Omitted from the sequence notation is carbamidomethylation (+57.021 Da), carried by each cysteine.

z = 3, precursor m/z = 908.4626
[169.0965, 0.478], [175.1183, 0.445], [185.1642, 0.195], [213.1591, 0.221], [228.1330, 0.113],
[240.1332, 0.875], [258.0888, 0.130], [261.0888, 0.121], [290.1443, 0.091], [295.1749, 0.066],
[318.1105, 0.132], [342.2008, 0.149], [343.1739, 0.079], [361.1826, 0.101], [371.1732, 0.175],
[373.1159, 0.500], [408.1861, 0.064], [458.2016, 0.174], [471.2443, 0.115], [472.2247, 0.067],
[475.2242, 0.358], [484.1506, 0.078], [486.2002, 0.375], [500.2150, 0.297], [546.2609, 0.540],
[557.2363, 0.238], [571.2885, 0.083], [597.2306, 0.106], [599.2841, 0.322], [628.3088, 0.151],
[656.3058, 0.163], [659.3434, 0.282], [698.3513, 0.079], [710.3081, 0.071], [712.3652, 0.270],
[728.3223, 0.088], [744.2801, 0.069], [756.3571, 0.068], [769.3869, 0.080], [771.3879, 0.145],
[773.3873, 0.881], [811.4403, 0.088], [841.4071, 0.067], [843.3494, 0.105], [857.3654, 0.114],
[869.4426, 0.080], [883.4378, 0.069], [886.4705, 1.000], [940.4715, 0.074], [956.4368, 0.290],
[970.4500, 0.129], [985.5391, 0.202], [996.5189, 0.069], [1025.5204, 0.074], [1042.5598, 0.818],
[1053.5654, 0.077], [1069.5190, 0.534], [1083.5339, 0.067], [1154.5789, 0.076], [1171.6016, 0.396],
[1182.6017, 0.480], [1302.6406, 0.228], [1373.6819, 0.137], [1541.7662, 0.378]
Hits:
1. VLEEPCDILIPAAMEGVINLANADR - 99%
Modified residues: only the fixed ones
Formula: C117H195N31O39S2
Precursor error: -0.4 ppm
Explained intensity: 87%
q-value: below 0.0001
Protein match: Glutamate dehydrogenase (SPO1743, Q5LSM4)
Residues: 297-321
Organism: Ruegeria pomeroyi
Precursor neutral mass: 2722.366 Da
Stretches of unproven order: V1-L2, P5-C6, P11-A12
Annotated peaks: 175.1183: y1 | 290.1443: y2 | 361.1826: y3 | 475.2242: y4 | 546.2609: y5 | 659.3434: y6 | 773.3873: y7 | 886.4705: y8 | 985.5391: y9 | 1042.5598: y10 | 1171.6016: y11 | 1302.6406: y12 | 1373.6819: y13 | 1541.7662: y15 | 771.3879: y15++ | 213.1591: b2 | 342.2008: b3 | 471.2443: b4 | 728.3223: b6 | 843.3494: b7 | 956.4368: b8 | 1069.5190: b9 | 1182.6017: b10 | 343.1739: y3-H2O | 458.2016: y4-NH3 | 756.3571: y7-NH3 | 869.4426: y8-NH3 | 1154.5789: y11-NH3 | 710.3081: b6-H2O | 185.1642: a2 | 169.0965: int. PA | 228.1330: int. IN | 240.1332: int. PAA | 258.0888: int. PC | 261.0888: int. ME | 318.1105: int. MEG | 371.1732: int. PAAM | 373.1159: int. PCD | 486.2002: int. PCDI | 500.2150: int. PAAME | 557.2363: int. PAAMEG | 599.2841: int. PCDIL | 712.3652: int. PCDILI

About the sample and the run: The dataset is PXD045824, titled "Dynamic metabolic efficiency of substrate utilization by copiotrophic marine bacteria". The study's record names Alteromonas macleodii and Ruegeria pomeroyi DSS-3. Sample details: strain: DSS-3; material: cells; medium: acetate. The peptides come from proteins digested with trypsin. The instrument used was Orbitrap Fusion.